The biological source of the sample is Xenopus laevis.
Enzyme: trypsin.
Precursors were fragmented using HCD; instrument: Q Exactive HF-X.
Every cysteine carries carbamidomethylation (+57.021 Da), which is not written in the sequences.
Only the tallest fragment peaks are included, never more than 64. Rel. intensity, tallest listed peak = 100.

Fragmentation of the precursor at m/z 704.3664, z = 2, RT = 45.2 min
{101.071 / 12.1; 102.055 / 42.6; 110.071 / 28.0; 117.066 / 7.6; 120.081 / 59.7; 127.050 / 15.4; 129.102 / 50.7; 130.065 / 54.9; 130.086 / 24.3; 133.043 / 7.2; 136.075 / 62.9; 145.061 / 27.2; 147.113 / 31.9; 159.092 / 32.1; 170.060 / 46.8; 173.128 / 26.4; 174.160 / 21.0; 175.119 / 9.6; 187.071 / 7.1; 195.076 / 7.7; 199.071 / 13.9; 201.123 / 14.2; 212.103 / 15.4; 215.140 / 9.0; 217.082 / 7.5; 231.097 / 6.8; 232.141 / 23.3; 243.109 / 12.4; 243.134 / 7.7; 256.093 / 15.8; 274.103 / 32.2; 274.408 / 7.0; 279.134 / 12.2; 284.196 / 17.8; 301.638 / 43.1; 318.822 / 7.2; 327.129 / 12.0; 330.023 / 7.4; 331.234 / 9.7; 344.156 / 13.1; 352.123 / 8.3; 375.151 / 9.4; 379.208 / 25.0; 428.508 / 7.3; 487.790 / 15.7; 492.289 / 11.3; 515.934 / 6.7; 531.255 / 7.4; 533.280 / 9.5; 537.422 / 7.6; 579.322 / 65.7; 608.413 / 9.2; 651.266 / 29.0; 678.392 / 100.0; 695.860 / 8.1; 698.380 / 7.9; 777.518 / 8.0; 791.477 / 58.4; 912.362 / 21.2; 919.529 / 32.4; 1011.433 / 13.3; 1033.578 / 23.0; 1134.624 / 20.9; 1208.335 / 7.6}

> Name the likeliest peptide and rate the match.
GSETNQIVSLFGR
Match probability: 0.99

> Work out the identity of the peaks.
175.119 (y(1)); 232.141 (y(2)); 379.208 (y(3)); 492.289 (y(4)); 579.322 (y(5)); 678.392 (y(6)); 791.477 (y(7)); 919.529 (y(8)); 1033.578 (y(9)); 1134.624 (y(10)); 145.061 (b(2)); 274.103 (b(3)); 375.151 (b(4)); 127.050 (b(2)-H2O); 256.093 (b(3)-H2O); 117.066 (a(2)); 344.156 (int TNQ); 101.071 (immonium Q); 102.055 (immonium E); 120.081 (immonium F)

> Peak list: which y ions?
y1, y2, y3, y4, y5, y6, y7, y8, y9 and y10.

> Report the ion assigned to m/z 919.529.
Identity of m/z 919.529: y(8) - the last 8 residues (QIVSLFGR), charge 1+.

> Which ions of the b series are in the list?
b2, b3 and b4.

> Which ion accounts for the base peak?
Ion y(6) is the peak at m/z 678.392: the last 6 residues (VSLFGR), charge 1+.